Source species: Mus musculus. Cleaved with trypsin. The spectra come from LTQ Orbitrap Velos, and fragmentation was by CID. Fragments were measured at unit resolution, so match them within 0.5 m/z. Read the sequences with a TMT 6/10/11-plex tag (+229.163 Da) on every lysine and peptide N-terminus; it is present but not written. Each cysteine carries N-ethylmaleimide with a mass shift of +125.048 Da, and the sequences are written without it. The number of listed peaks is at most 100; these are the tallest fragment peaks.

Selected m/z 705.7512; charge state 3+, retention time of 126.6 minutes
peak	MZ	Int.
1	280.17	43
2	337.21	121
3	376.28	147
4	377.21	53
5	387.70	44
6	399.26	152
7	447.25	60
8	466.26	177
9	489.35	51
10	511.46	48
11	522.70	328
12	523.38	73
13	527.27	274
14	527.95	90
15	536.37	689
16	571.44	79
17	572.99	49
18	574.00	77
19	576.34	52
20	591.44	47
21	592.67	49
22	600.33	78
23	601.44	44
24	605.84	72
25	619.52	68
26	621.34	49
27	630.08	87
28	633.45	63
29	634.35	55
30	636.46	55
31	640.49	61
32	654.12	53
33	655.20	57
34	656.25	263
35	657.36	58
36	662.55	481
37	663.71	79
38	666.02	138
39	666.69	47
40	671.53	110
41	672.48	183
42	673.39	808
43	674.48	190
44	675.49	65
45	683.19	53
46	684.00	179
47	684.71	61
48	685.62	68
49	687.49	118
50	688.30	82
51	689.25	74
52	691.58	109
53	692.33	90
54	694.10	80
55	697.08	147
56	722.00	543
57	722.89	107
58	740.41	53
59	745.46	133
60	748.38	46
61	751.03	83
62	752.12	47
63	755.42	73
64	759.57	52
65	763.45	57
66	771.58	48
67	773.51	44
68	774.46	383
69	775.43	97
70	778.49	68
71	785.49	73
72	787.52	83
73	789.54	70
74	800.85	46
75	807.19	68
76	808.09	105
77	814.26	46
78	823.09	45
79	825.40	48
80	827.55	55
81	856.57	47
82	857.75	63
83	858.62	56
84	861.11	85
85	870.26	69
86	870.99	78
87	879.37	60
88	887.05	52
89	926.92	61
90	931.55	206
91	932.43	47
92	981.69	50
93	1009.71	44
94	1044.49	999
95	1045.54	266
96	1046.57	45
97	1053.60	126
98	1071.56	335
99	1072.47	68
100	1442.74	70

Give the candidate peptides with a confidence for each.
ALPSFWIPSLTPEAK
Estimated probability: 99%
Lower-ranked matches: none in contention

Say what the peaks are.
b(7) = 1044.49 | y(4) = 673.39 | y(8)^2+ = 536.37 | b(11)^2+ = 722.00 | b(10)-H2O^2+ = 662.55 | y(5) = 774.46 | y(8) = 1071.56 | b(7)^2+ = 522.70 | y(8)-H2O^2+ = 527.27 | b(7) isotope = 1045.54 | b(6) = 931.55 | y(4) isotope = 674.48 | b(6)^2+ = 466.26 | y(1) = 376.28 | b(5) = 745.46 | y(8)-H2O = 1053.60 | y(4)^2+ = 337.21 | b(10)^2+ = 671.53 | y(5) isotope = 775.43 | b(8)^2+ = 571.44 | b(11) = 1442.74 | y(8) isotope = 1072.47 | y(2) = 447.25 | y(1) isotope = 377.21 | y(11)^2+ = 759.57 | y(3) = 576.34 | b(3) = 511.46 | b(6) isotope = 932.43 | y(5)^2+ = 387.70

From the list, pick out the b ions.
b3, b5, b6, b7, b8, b10 and b11.

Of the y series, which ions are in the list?
y1, y2, y3, y4, y5, y8 and y11.